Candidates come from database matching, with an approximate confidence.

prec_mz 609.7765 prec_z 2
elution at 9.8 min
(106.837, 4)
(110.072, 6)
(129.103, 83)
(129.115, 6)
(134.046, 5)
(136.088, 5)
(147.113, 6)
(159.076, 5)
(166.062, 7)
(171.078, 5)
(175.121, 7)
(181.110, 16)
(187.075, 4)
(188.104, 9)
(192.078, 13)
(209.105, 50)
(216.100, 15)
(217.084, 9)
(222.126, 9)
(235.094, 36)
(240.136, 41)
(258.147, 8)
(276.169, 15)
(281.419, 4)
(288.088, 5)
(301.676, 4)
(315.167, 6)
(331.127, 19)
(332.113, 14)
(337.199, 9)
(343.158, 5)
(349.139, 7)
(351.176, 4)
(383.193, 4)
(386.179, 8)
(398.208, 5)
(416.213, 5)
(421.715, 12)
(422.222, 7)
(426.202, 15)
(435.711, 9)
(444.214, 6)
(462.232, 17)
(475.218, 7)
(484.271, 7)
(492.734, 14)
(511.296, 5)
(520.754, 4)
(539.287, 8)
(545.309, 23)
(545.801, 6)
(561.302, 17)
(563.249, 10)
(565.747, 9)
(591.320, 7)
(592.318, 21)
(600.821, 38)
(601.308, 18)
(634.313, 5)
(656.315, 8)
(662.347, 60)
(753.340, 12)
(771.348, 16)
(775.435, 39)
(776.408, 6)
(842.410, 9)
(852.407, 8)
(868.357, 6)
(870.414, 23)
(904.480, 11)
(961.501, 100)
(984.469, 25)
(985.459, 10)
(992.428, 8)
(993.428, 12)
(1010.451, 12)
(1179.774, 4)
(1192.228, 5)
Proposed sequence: AHKFGDDVNTD (99%)
Modifications: none
Elemental formula: C51H75N15O20
Precursor error: +5.9 ppm
Observed mass: 1217.538 Da
Order not shown by the fragments: A1-H2, G5-D6
Explained peaks: 134.046 = y(1) +D, 235.094 = y(2) +T, 349.139 = y(3) +N, 1010.451 = y(9), 209.105 = b(2) +AH, 337.199 = b(3) +K, 484.271 = b(4) +F, 656.315 = b(6) +GD, 771.348 = b(7) +D, 386.179 = b(7)^2+, 870.414 = b(8) +V, 435.711 = b(8)^2+, 984.469 = b(9) +N, 492.734 = b(9)^2+, 217.084 = y(2)-H2O, 331.127 = y(3)-H2O, 332.113 = y(3)-NH3, 992.428 = y(9)-H2O, 993.428 = y(9)-NH3, 565.747 = y(10)-NH3^2+, 753.340 = b(7)-H2O, 852.407 = b(8)-H2O, 181.110 = a(2), 315.167 = internal-VNT, 110.072 = immonium H

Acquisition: Species of origin: Desulfofundulus sp. TPOSR. Recorded for this sample: strain: TPOSR (DSM 110707); genome: GCF_011393055.1; material: cells; time: mid-exponential phase. The protease here was trypsin. Instrument and fragmentation method: Orbitrap Exploris 480, HCD.